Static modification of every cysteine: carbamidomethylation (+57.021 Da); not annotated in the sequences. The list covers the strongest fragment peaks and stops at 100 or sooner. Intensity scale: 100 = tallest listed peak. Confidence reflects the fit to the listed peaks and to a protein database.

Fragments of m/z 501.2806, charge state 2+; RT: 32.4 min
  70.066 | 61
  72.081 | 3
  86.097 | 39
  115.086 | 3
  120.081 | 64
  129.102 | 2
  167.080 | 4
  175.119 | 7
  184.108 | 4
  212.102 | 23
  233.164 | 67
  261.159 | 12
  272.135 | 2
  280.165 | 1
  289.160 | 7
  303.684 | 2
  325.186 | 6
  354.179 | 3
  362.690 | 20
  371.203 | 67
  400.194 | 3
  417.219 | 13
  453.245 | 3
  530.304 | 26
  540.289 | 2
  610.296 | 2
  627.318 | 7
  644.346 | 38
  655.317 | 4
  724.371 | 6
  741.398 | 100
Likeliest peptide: FLPNLQNR
Chance of being right: 99%
Modified residues: none; Share of listed intensity explained: 96%; Bonds covered: 6 of 7; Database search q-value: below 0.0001; Order taken from the database: F1-L2
Peaks accounted for: 70.066 -> imm P | 86.097 -> imm L/I | 120.081 -> imm F | 175.119 -> y1 | 184.108 -> int(PN-CO) | 212.102 -> int(PN) | 233.164 -> a2 | 261.159 -> b2 | 272.135 -> y2-NH3 | 289.160 -> y2 | 325.186 -> int(LPN) | 362.690 -> y6-NH3²⁺ | 371.203 -> y6²⁺ | 400.194 -> y3-NH3 | 417.219 -> y3 | 453.245 -> int(PNLQ) | 530.304 -> y4 | 627.318 -> y5-NH3 | 644.346 -> y5 | 724.371 -> y6-NH3 | 741.398 -> y6

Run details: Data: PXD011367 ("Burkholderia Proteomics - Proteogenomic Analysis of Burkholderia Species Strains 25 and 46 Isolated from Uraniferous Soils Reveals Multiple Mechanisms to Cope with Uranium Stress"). Source species: Burkholderia sp. H5.7(2011). Sample details: strain: SRS-46; genome: SAMN08567954; material: cells; treatment: uranyl nitrate; dose: 1000 µM uranium; time: 1 day; medium: 4 M medium with 0.04% yeast extract. Proteins were cut into peptides with trypsin. The spectra were recorded on Q Exactive.